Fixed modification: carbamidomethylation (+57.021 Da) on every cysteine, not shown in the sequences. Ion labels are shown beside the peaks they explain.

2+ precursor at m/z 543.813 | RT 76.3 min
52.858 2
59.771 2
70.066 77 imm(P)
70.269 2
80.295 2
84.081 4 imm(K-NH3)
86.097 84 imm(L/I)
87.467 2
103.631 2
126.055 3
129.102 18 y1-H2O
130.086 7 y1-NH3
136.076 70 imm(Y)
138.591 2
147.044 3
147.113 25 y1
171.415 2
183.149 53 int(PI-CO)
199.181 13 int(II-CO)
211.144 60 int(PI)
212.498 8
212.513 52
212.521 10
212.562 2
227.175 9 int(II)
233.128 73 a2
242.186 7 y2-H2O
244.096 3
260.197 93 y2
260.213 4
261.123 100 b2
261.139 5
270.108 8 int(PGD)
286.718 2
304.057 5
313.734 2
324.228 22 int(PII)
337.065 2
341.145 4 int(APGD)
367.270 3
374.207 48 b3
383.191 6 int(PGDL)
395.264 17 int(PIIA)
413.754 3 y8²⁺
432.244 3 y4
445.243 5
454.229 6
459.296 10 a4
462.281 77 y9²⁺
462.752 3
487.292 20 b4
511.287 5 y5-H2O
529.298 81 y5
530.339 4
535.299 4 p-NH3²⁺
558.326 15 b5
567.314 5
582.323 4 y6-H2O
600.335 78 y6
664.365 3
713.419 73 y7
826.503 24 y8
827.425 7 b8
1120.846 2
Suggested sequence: YPIIAPGDLK (prob. 99%)
Modifications: none | Calculated monoisotopic mass: 1085.6121 Da | Matched intensity: 89% | Cleavages seen: 8 of 9 | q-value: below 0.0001 | Protein's organism: Cryptococcus neoformans | Neutral mass: 1085.611 Da | Residues whose order the peaks leave open: G7-D8

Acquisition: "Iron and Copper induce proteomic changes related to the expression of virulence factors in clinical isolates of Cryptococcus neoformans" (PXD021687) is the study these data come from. The sample material stems from Cryptococcus neoformans VNI. Experimental condition: strain: clinical isolate 2807 (VNI); material: cytoplasmic protein extract of yeast cells; medium: minimal medium. The digest was prepared with trypsin. The mass spectrometer used for acquisition was Q Exactive HF.